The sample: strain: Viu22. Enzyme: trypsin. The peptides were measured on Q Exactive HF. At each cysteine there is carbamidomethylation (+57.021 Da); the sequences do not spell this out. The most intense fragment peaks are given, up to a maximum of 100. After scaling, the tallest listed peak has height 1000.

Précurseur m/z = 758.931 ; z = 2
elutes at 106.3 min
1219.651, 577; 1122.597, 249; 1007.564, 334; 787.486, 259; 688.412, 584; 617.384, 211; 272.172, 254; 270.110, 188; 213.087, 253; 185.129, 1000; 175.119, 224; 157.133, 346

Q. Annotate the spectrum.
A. a2 (157.133), y1 (175.119), b2 (185.129), int PD (213.087), int PDG (270.110), y2 (272.172), y5 (617.384), y6 (688.412), y7 (787.486), y9 (1007.564), y10 (1122.597), y11 (1219.651)

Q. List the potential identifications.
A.
  IALPDGYVAFVVPR [very strong, 99%]